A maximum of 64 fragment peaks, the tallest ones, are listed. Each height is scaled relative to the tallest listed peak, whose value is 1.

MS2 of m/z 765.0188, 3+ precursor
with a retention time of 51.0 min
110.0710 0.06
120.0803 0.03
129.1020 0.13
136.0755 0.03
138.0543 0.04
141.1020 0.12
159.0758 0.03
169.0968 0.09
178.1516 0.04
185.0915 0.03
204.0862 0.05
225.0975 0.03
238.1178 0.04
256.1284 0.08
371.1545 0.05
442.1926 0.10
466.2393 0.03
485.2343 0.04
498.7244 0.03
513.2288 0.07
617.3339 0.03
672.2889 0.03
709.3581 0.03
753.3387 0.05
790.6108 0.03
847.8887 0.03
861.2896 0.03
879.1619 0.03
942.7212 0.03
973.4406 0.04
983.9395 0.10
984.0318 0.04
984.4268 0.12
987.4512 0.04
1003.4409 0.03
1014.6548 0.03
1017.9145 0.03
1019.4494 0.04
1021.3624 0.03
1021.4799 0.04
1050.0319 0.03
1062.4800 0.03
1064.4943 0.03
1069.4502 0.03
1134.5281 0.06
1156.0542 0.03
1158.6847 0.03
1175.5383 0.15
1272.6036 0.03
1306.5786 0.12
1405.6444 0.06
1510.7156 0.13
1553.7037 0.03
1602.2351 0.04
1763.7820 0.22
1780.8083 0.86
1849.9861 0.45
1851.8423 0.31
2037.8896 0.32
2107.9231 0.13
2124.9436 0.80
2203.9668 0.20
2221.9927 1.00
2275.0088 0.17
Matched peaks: y8 at 1019.4494; y11 at 1306.5786; y12 at 1405.6444; y15 at 1780.8083; y16 at 1851.8423; y17^2 at 983.9395; y18 at 2037.8896; y19 at 2124.9436; y20 at 2221.9927; b2 at 169.0968; b3 at 256.1284; b5 at 442.1926; b6 at 513.2288; b10 at 987.4512; b18^2 at 973.4406; y15-NH3 at 1763.7820; y19-NH3 at 2107.9231; y20-H2O at 2203.9668; b3-H2O at 238.1178; a2 at 141.1020; a6 at 485.2343; SA internal at 159.0758; PS internal at 185.0915; PSAD internal at 371.1545; Imm-H at 110.0710; Imm-F at 120.0803; Imm-Y at 136.0755
Suggested sequence: APSADAPMFVMGVNHEKYNNT (prob. 99%)
Modifications: none; Molecular formula: C99H149N27O32S2; Calculated monoisotopic mass: 2292.0303 Da; Error: +1.8 ppm; Explained intensity: 70%; Bond coverage: 10 of 20; Neutral mass: 2292.035 Da

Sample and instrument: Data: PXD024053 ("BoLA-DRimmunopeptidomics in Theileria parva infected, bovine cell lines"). Origin (species): Bos taurus. Take into account that no protease digestion was applied to these peptides.